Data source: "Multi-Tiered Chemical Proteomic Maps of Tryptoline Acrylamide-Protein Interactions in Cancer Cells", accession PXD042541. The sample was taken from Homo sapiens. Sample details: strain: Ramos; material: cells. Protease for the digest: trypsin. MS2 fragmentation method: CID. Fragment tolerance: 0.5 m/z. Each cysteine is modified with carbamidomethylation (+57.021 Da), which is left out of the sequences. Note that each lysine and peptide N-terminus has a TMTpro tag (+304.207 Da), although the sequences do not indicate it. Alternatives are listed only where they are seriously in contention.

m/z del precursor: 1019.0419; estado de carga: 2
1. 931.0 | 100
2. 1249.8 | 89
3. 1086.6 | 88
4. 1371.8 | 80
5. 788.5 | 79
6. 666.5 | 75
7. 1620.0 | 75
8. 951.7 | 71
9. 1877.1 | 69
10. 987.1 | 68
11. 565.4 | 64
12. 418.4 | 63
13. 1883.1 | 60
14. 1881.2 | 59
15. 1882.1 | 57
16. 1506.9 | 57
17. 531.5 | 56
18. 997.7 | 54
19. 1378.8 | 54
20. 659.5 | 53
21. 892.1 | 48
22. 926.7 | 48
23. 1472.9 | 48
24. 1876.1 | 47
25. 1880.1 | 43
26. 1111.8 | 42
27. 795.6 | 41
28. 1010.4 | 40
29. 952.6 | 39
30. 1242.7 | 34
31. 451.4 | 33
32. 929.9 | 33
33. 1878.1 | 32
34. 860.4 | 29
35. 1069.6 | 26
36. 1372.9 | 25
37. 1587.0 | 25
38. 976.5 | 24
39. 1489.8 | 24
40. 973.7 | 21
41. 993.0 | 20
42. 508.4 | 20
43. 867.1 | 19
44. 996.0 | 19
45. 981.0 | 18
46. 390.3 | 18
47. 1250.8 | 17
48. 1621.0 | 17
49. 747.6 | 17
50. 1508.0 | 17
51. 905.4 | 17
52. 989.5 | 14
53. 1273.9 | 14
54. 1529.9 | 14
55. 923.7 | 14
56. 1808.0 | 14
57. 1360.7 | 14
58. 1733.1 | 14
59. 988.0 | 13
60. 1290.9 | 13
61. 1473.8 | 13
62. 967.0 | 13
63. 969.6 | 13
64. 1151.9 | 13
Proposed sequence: LLQEYCMETGGK (prob. 99%)
Chemical formula: C76[13C]14H147N17[15N]4O27S2 | Calculated mass: 2036.0568 Da | Precursor mass error: +6.1 ppm | Intensity explained: 60% | Bond coverage: 11 of 11 | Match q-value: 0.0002 | From protein: 1-phosphatidylinositol 4,5-bisphosphate phosphodiesterase gamma-2 (PLCG2, P16885) | Location: 546-557
Marked peaks: 390.3 (a1), 418.4 (b1), 451.4 (y1), 508.4 (y2), 531.5 (b2), 565.4 (y3), 659.5 (b3), 666.5 (y4), 788.5 (b4), 795.6 (y5), 923.7 (a5), 926.7 (y6), 951.7 (b5), 952.6 (b5 isotope), 1010.4 (prec-H2O^2+), 1069.6 (y7-NH3), 1086.6 (y7), 1111.8 (b6), 1242.7 (b7), 1249.8 (y8), 1250.8 (y8 isotope), 1360.7 (y9-H2O), 1371.8 (b8), 1372.9 (b8 isotope), 1378.8 (y9), 1472.9 (b9), 1473.8 (b9 isotope), 1489.8 (y10-NH3), 1506.9 (y10), 1508.0 (y10 isotope), 1529.9 (b10), 1587.0 (b11), 1620.0 (y11), 1621.0 (y11 isotope)